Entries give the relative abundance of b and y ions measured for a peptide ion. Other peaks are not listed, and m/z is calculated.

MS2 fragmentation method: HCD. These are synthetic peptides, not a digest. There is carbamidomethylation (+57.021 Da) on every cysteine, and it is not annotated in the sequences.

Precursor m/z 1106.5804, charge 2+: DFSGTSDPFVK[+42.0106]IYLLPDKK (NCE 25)
ion at 147.1128, 1 y1+
ion at 263.1026, 10 b2+
ion at 275.2078, 25 y2+
ion at 350.1347, 3 b3+
ion at 390.2347, 2 y3+
ion at 407.1561, 2 b4+
ion at 487.2875, 100 y4+
ion at 508.2038, 15 b5+
ion at 595.2358, 7 b6+
ion at 600.3715, 35 y5+
ion at 710.2628, 35 b7+
ion at 713.4556, 15 y6+
ion at 751.9527, 40 y12++
ion at 852.9822, 7 y14++
ion at 876.5189, 31 y7+
ion at 903.5060, 9 y15++
ion at 932.0167, 16 y16++
ion at 975.5328, 24 y17++
ion at 989.6030, 18 y8+
ion at 1049.0670, 12 y18++
ion at 1053.4524, 14 b10+
ion at 1159.7085, 29 y9+
ion at 1223.5579, 11 b11+
ion at 1258.7770, 7 y10+
ion at 1336.6420, 11 b12+
ion at 1405.8453, 3 y11+
ion at 1499.7053, 2 b13+
ion at 1502.8981, 65 y12+
ion at 1612.7893, 7 b14+
ion at 1617.9250, 11 y13+
ion at 1704.9570, 7 y14+
ion at 1725.8734, 10 b15+

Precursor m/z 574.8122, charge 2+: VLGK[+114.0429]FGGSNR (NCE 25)
ion at 175.1190, 6 y1+
ion at 213.1598, 30 b2+
ion at 270.1812, 5 b3+
ion at 289.1619, 15 y2+
ion at 433.2154, 7 y4+
ion at 440.2252, 12 y7++
ion at 468.7359, 84 y8++
ion at 490.2368, 56 y5+
ion at 512.3191, 30 b4+
ion at 525.2780, 44 y9++
ion at 637.3052, 72 y6+
ion at 659.3875, 19 b5+
ion at 716.4090, 4 b6+
ion at 879.4431, 7 y7+
ion at 936.4646, 100 y8+
ion at 1049.5487, 5 y9+

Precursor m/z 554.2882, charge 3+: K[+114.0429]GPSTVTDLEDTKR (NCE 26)
ion at 175.1190, 22 y1+
ion at 202.6344, 13 y3++
ion at 260.1479, 12 y4++
ion at 300.1666, 43 b2+
ion at 324.6692, 11 y5++
ion at 381.2112, 45 y6++
ion at 393.2112, 7 b7++
ion at 404.2616, 29 y3+
ion at 438.7247, 19 y7++
ion at 450.7247, 24 b8++
ion at 484.2514, 9 b4+
ion at 489.2485, 50 y8++
ion at 507.2667, 8 b9++
ion at 519.2885, 67 y4+
ion at 585.2991, 59 b5+
ion at 589.3066, 9 y10++
ion at 629.3015, 10 b11++
ion at 648.3311, 100 y5+
ion at 681.3490, 42 y12++
ion at 684.3675, 69 b6+
ion at 709.8597, 20 y13++
ion at 761.4152, 46 y6+
ion at 785.4152, 13 b7+
ion at 876.4421, 47 y7+
ion at 900.4421, 48 b8+
ion at 977.4898, 47 y8+
ion at 1013.5262, 10 b9+

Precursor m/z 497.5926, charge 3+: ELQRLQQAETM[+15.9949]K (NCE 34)
ion at 147.1128, 34 y1+
ion at 243.1339, 14 b2+
ion at 294.1482, 49 y2+
ion at 298.1414, 6 y5++
ion at 384.7218, 3 b6++
ion at 395.1959, 83 y3+
ion at 448.7511, 3 b7++
ion at 524.2385, 63 y4+
ion at 527.2936, 17 b4+
ion at 560.7926, 51 y9++
ion at 595.2756, 100 y5+
ion at 624.8219, 100 y10++
ion at 681.3639, 11 y11++
ion at 723.3342, 37 y6+
ion at 768.4363, 17 b6+
ion at 851.3928, 6 y7+

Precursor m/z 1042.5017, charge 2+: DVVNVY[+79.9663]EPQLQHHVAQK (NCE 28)
ion at 215.1026, 35 b2+
ion at 275.1714, 6 y2+
ion at 314.1711, 20 b3+
ion at 346.2085, 38 y3+
ion at 428.2140, 46 b4+
ion at 445.2769, 18 y4+
ion at 527.2824, 26 b5+
ion at 582.3358, 22 y5+
ion at 593.3280, 15 y10++
ion at 719.3947, 26 y6+
ion at 770.3121, 7 b6+
ion at 779.3641, 23 y12++
ion at 828.8983, 21 y13++
ion at 847.4533, 14 y7+
ion at 885.9198, 56 y14++
ion at 899.3546, 8 b7+
ion at 935.4540, 29 y15++
ion at 960.5374, 14 y8+
ion at 969.4489, 6 b16++
ion at 984.9882, 20 y16++
ion at 1185.6487, 100 y10+
ion at 1314.6913, 23 y11+
ion at 1557.7209, 41 y12+
ion at 1738.7949, 6 b14+

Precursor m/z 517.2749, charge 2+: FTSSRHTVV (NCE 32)
ion at 118.0863, 4 y1+
ion at 217.1547, 12 y2+
ion at 249.1234, 23 b2+
ion at 318.2024, 1 y3+
ion at 358.6774, 20 b6++
ion at 393.2169, 8 y7++
ion at 409.2012, 80 b7++
ion at 443.7407, 18 y8++
ion at 455.2613, 3 y4+
ion at 458.7354, 26 b8++
ion at 579.2885, 12 b5+
ion at 611.3624, 4 y5+
ion at 698.3944, 13 y6+
ion at 716.3475, 24 b6+
ion at 785.4265, 100 y7+
ion at 817.3951, 16 b7+
ion at 886.4741, 43 y8+
ion at 916.4636, 4 b8+

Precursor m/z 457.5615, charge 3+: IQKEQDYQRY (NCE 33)
ion at 182.0812, 11 y1+
ion at 242.1499, 9 b2+
ion at 315.1557, 1 y4++
ion at 338.1823, 27 y2+
ion at 466.2408, 63 y3+
ion at 499.2875, 2 b4+
ion at 565.2673, 50 y8++
ion at 629.3042, 100 y4+
ion at 744.3311, 55 y5+
ion at 872.3897, 49 y6+
ion at 1001.4323, 74 y7+
ion at 1129.5272, 2 y8+

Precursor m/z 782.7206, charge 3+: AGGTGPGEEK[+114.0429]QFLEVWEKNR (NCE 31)
ion at 129.0659, 16 b2+
ion at 175.1190, 15 y1+
ion at 186.0873, 21 b3+
ion at 287.1350, 11 b4+
ion at 289.1619, 12 y2+
ion at 344.1565, 5 b5+
ion at 366.6930, 10 y5++
ion at 416.2272, 13 y6++
ion at 417.2568, 32 y3+
ion at 480.7485, 9 y7++
ion at 537.2905, 15 y8++
ion at 546.2994, 37 y4+
ion at 610.8248, 9 y9++
ion at 732.3787, 100 y5+
ion at 795.9230, 10 y11++
ion at 831.4471, 59 y6+
ion at 860.4443, 15 y12++
ion at 924.9656, 18 y13++
ion at 953.4763, 23 y14++
ion at 960.4897, 88 y7+
ion at 998.4537, 7 b10+
ion at 1002.0027, 90 y15++
ion at 1030.5134, 63 y16++
ion at 1073.5739, 37 y8+
ion at 1109.5480, 8 y18++
ion at 1220.6422, 21 y9+

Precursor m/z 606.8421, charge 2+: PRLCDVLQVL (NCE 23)
ion at 132.1019, 3 y1+
ion at 231.1703, 21 y2+
ion at 359.2289, 5 y3+
ion at 371.1892, 3 b6++
ion at 427.7313, 8 b7++
ion at 472.3130, 2 y4+
ion at 491.7606, 100 b8++
ion at 541.2948, 49 b9++
ion at 642.3028, 3 b5+
ion at 741.3712, 14 b6+
ion at 854.4553, 23 b7+
ion at 982.5139, 60 b8+
ion at 1081.5823, 5 b9+

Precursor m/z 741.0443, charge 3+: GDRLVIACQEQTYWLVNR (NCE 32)
ion at 175.1190, 53 y1+
ion at 289.1619, 38 y2+
ion at 388.2303, 43 y3+
ion at 501.3144, 73 y4+
ion at 541.3093, 45 b5+
ion at 571.7848, 16 b10++
ion at 654.3933, 68 b6+
ion at 687.3937, 100 y5+
ion at 725.4304, 60 b7+
ion at 850.4570, 72 y6+
ion at 885.4611, 37 b8+
ion at 951.5047, 99 y7+
ion at 1013.5197, 24 b9+
ion at 1079.5632, 48 y8+
ion at 1082.5520, 7 y17++
ion at 1142.5623, 24 b10+
ion at 1208.6058, 27 y9+
ion at 1270.6208, 8 b11+

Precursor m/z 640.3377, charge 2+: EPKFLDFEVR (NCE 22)
ion at 175.1190, 3 y1+
ion at 274.1874, 18 y2+
ion at 355.1976, 2 b3+
ion at 403.2299, 4 y3+
ion at 502.2660, 2 b4+
ion at 527.2900, 52 y8++
ion at 550.2984, 24 y4+
ion at 575.8164, 100 y9++
ion at 615.3501, 2 b5+
ion at 665.3253, 12 y5+
ion at 730.3770, 7 b6+
ion at 778.4094, 16 y6+
ion at 925.4778, 20 y7+
ion at 1006.4880, 5 b8+
ion at 1053.5728, 4 y8+

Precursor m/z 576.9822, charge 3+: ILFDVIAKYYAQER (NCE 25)
ion at 227.1754, 19 b2+
ion at 432.2201, 1 y3+
ion at 479.2431, 2 y7++
ion at 503.2572, 3 y4+
ion at 514.7616, 3 y8++
ion at 571.3036, 7 y9++
ion at 620.8379, 8 y10++
ion at 666.3206, 4 y5+
ion at 678.3513, 14 y11++
ion at 751.8856, 100 y12++
ion at 808.4276, 25 y13++
ion at 829.3839, 6 y6+
ion at 957.4789, 3 y7+
ion at 1028.5160, 3 y8+

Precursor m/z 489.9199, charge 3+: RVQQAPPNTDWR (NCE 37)
ion at 175.1190, 22 y1+
ion at 192.6213, 7 b3++
ion at 256.1768, 15 b2+
ion at 256.6506, 12 b4++
ion at 292.1692, 5 b5++
ion at 361.1983, 100 y2+
ion at 384.2354, 46 b3+
ion at 394.6879, 11 y6++
ion at 443.2143, 15 y7++
ion at 476.2252, 5 y3+
ion at 512.2939, 85 b4+
ion at 577.2729, 9 y4+
ion at 583.3311, 67 b5+
ion at 691.3158, 17 y5+
ion at 788.3686, 64 y6+
ion at 885.4213, 28 y7+
ion at 956.4584, 1 y8+